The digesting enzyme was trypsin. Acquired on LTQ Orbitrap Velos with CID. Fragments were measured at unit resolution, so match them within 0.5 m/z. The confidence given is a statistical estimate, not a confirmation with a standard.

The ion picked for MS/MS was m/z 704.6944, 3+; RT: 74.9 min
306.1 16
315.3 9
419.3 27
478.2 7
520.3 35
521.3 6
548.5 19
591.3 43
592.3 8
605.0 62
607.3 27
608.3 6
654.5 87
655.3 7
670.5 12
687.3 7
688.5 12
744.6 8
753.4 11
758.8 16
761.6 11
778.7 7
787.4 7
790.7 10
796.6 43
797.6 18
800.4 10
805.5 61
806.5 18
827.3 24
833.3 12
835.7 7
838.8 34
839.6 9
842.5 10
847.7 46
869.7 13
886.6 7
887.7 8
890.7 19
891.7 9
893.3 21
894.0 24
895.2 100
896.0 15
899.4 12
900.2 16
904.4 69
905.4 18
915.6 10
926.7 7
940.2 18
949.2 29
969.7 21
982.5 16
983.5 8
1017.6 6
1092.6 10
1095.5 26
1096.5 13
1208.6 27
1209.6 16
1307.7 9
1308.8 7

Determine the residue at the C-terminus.
Arginine (R)

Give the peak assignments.
b16-H2O++: 895.2
b11++: 654.5
y8 or b16++: 904.4
b10++: 605.0
y7: 805.5
b15++: 847.7
y5: 591.3
y4: 520.3
b15-H2O++: 838.8
y16++: 949.2
b5: 607.3
b10: 1208.6
y3: 419.3
b9: 1095.5
b17++: 969.7
b9++: 548.5
y7 iso1: 806.5
y2: 306.1
b8: 982.5
b10 iso1: 1209.6
b9 iso1: 1096.5
y15++: 899.4
b13++: 761.6
y13++: 753.4
b11: 1307.7
b3: 315.3
b8 iso1: 983.5
y5 iso1: 592.3
y8-H2O: 886.6
b11 iso1: 1308.8
b6-NH3: 687.3
y7-H2O: 787.4
b4: 478.2
y4 iso1: 521.3
y9: 1017.6
b5 iso1: 608.3

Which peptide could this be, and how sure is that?
SQVYEPDYLIVVDATLMR
Probability: 99%
Alternative assignments: n/a

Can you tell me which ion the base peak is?
The peak at m/z 895.2 is assigned to b16-H2O++, which represents the first 16 residues (SQVYEPDYLIVVDATL), charge 2+ after loss of water.

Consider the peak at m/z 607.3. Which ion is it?
m/z 607.3 represents b5, namely the first 5 residues (SQVYE), charge 1+.

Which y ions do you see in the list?
y2, y3, y4, y5, y7, y9, y13, y15 and y16.

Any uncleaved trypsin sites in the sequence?
Zero missed sites.